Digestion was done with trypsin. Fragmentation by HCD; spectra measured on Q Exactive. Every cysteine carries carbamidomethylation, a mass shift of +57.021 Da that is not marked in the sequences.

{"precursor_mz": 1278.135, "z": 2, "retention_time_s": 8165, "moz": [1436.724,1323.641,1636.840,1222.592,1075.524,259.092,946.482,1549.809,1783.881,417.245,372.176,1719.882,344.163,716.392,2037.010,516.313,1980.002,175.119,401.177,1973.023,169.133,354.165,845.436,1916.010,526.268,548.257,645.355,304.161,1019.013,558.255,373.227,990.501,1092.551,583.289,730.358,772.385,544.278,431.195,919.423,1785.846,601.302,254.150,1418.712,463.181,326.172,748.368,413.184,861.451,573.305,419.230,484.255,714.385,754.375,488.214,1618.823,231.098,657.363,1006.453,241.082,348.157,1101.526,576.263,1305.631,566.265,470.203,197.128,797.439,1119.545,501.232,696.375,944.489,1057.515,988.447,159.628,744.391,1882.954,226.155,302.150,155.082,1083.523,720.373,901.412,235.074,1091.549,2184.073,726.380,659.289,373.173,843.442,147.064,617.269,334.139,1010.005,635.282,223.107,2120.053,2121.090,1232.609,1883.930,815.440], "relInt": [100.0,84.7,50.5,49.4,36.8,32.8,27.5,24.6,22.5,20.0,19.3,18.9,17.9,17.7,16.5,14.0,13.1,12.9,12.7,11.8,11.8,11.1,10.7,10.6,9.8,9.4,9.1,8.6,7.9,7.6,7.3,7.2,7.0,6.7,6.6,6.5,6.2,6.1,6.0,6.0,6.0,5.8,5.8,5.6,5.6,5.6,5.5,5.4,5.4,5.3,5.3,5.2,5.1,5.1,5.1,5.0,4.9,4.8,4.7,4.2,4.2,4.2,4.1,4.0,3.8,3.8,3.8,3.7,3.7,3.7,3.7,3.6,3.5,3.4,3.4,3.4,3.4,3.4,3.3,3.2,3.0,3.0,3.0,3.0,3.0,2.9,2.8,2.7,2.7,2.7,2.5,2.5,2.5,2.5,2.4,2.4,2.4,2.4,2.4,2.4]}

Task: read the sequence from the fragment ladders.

Neutral precursor mass: 2554.255 Da, from m/z 1278.135 at charge 2+.

y series, reading in from the C-terminus, initial value water plus a proton (19.018):
y1 175.119: +156.101 = R
y2 304.161: +129.042 = E
y3 417.245: +113.084 = L/I
y4 516.313: +99.068 = V
y5 645.355: +129.042 = E
y6 716.392: +71.037 = A
y7 845.436: +129.044 = E
y8 946.482: +101.046 = T
y9 1075.524: +129.042 = E
y10 1222.592: +147.068 = F
y11 1323.641: +101.049 = T
y12 1436.724: +113.083 = L/I
y13 1549.809: +113.085 = L/I
y14 1636.840: +87.031 = S
y15 1783.881: +147.041 = M(+15.99)
y16 1882.954: +99.073 = V
y17 1980.002: +97.048 = P
y18 2037.010: +57.008 = G
y19 2184.073: +147.063 = F
Between the last y ion and the whole peptide (MH+): 371.19 = an open gap

Reading the b ions from the N-terminus, with a proton (1.007) as the start:
b2 259.092: +258.085 = a gap consistent with E + E
b3 372.176: +113.084 = L/I
b5 576.263: +204.087 = maybe F + G; order not shown
b7 772.385: +196.122 = maybe P + V; order not shown
b8 919.423: +147.038 = M(+15.99)
b9 1006.453: +87.030 = S
b10 1119.545: +113.092 = L/I

Together the steps give <258.085>LFGPVM[+15.9949]SLLTFETEAEVLER, with each open stretch written as its mass. L is written for L/I.

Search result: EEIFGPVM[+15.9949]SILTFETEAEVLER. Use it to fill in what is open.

EE weighs 258.085, for the gap of 258.085.
The whole peptide comes to 2554.251 Da, against 2554.255 measured.

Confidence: 99%
What each peak is: 1436.72 [y12], 1323.64 [y11], 1636.84 [y14], 1222.59 [y10], 1075.52 [y9], 259.09 [b2], 946.48 [y8], 1549.81 [y13], 1783.88 [y15], 417.25 [y3], 372.18 [b3], 1719.88 [y15-CH4SO], 344.16 [internal-PVM[+15.9949]], 716.39 [y6], 2037.01 [y18], 516.31 [y4], 1980.00 [y17], 175.12 [y1], 1973.02 [y18-CH4SO], 169.13 [internal-PV-CO], 354.17 [b3-H2O], 845.44 [y7], 1916.01 [y17-CH4SO], 645.36 [y5], 304.16 [y2], 1019.01 [y18++], 558.26 [b5-H2O], 990.50 [y17++], 1092.55 [y19++], 772.39 [b7], 544.28 [internal-PVM[+15.9949]SI], 431.20 [internal-PVM[+15.9949]S], 919.42 [b8], 254.15 [internal-GPV], 1418.71 [y12-H2O], 754.38 [b7-H2O], 1618.82 [y14-H2O], 231.10 [a2], 657.36 [internal-PVM[+15.9949]SIL], 1006.45 [b9], 241.08 [b2-H2O], 348.16 [internal-M[+15.9949]SI], 1101.53 [b10-H2O], 576.26 [b5], 1305.63 [y11-H2O], 197.13 [internal-PV], 1119.55 [b10], 501.23 [b4-H2O], 1057.52 [y9-H2O], 988.45 [b9-H2O], 744.39 [a7], 1882.95 [y16], 302.15 [internal-FGP], 155.08 [internal-GP], 901.41 [b8-H2O], 235.07 [internal-M[+15.9949]S], 1091.55 [a10], 2184.07 [y19], 1010.01 [y18-H2O++]